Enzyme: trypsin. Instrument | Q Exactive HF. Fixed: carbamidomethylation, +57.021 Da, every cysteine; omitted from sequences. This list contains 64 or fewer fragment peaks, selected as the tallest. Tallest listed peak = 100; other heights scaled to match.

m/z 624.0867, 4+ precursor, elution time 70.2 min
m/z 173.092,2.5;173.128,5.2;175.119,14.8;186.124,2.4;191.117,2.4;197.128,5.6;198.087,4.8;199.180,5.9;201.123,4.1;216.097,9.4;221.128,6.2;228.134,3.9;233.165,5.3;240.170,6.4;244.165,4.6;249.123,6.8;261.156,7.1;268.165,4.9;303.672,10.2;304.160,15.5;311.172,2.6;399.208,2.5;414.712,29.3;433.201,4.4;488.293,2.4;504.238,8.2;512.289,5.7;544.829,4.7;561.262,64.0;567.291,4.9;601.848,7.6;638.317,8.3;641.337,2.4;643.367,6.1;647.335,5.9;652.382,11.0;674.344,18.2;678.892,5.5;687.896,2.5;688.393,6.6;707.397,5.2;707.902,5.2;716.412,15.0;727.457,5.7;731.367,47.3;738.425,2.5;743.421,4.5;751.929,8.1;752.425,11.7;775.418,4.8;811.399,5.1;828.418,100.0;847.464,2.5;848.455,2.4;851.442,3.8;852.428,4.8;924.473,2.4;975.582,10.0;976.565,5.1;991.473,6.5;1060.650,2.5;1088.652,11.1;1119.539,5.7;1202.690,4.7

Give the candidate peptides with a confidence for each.
FKRPVVTFINTAGAYPGIGAEER (99%)

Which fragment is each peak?
TA internal 173.092; VT-CO internal 173.128; y1 175.119; PV internal 197.128; NT-H2O internal 198.087; VT internal 201.123; NT internal 216.097; TF-CO internal 221.128; IN internal 228.134; TF internal 249.123; PGI internal 268.165; y2 304.160; y8++ 414.712; y3 433.201; b8++ 488.293; y4 504.238; b4-NH3 512.289; b9++ 544.829; y5 561.262; b10++ 601.848; b11-H2O++ 643.367; b11++ 652.382; y6 674.344; b12-H2O++ 678.892; b12++ 687.896; b13-H2O++ 707.397; b13-NH3++ 707.902; b13++ 716.412; b6 727.457; y7 731.367; b14-NH3++ 743.421; b14++ 751.929; b14++ M+1 752.425; y8-NH3 811.399; y8 828.418; y18-H2O++ 924.473; b8 975.582; y9 991.473; b9 1088.652; y11 1119.539; b10 1202.690

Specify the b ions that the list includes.
b6, b8, b9, b10, b11, b12, b13 and b14.